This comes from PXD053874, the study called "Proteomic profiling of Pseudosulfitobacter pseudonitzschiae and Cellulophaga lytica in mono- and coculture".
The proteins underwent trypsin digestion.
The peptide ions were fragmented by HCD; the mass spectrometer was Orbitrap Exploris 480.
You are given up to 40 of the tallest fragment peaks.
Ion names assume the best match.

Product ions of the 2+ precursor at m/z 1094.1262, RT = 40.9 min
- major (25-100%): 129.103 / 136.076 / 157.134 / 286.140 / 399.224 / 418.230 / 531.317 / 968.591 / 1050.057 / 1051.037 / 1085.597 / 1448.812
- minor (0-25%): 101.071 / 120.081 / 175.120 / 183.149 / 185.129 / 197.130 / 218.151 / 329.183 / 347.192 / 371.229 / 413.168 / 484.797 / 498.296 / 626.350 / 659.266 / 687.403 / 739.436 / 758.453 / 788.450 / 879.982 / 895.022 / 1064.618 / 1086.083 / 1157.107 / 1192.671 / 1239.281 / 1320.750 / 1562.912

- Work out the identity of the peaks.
  - 157.134: internal LA-CO
- 399.224: b4
- 286.140: b3
- 136.076: Imm-Y
- 531.317: y5
- 1085.597: precursor-NH3 2+
- 1448.812: y13
- 129.103: y1-H2O
- 418.230: y4
- 218.151: y2
- 1320.750: y12
- 626.350: b6
- 101.071: Imm-Q
- 1192.671: y11
- 739.436: b7
- 788.450: y8
- 371.229: a4
- 687.403: y7
- 329.183: y3-H2O
- 1064.618: y10
- 498.296: b5
- 185.129: internal LA
- 347.192: y3
- 895.022: y16 2+

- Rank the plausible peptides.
  VADIVQLQKQYLTGVLAEAK - confident, 99%